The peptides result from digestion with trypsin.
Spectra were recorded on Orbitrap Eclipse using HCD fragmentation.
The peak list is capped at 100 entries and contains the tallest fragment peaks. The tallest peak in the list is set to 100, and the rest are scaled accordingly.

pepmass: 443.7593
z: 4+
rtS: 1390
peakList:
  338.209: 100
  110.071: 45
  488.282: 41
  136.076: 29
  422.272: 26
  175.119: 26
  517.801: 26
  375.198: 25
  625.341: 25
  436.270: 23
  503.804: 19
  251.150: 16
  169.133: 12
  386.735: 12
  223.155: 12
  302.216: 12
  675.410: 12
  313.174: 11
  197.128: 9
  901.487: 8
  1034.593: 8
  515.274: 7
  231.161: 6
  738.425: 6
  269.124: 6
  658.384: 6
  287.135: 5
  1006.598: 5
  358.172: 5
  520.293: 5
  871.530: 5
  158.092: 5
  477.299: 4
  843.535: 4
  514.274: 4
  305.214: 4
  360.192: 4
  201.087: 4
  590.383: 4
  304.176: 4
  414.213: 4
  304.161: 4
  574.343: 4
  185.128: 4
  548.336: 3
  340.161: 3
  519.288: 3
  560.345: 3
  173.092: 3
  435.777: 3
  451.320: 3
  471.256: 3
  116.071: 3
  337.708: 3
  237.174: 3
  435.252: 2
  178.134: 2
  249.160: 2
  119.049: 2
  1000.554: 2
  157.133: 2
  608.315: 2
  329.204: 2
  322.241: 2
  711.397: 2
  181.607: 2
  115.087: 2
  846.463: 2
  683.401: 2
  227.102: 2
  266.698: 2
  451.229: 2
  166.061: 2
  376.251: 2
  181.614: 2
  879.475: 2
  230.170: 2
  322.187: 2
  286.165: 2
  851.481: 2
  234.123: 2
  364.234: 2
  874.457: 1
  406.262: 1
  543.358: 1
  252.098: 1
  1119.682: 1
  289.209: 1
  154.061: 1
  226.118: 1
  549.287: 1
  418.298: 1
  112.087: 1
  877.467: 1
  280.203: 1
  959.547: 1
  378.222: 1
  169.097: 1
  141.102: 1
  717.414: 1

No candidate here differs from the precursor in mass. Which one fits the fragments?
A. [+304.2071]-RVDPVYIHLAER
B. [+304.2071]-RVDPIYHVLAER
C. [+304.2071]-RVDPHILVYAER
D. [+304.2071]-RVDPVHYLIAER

The peptide is [+304.2071]-RVDPVYIHLAER (A). How many b and y ions does each candidate match? 18 for A, 9 for B, 8 for C and 12 for D.

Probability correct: 99%
Identified fragments:
mz,ion
338.209,b3++
110.071,Imm-H
488.282,y4
136.076,Imm-Y
175.119,y1
517.801,b6++
375.198,y3
625.341,y5
436.270,b5++
251.150,int IH
169.133,int PV-CO
386.735,b4++
223.155,int IH-CO
675.410,b3
313.174,y5++
197.128,int PV
901.487,y7
1034.593,b6
231.161,b1++
738.425,y6
658.384,b3-NH3
287.135,y2-NH3
1006.598,a6
358.172,y3-NH3
871.530,b5
158.092,y1-NH3
843.535,a5
305.214,intact tag
360.192,int PVY
201.087,int AE
414.213,int YIH
304.161,y2
574.343,b7++
185.128,int LA
173.092,int AE-CO
471.256,y4-NH3
1000.554,y8
157.133,int LA-CO
608.315,y5-NH3
329.204,b3-H2O++
451.229,int HLAE
322.187,int HLA
364.234,int IHL
543.358,b2-NH3
112.087,Imm-R-NH3
378.222,b4-NH3++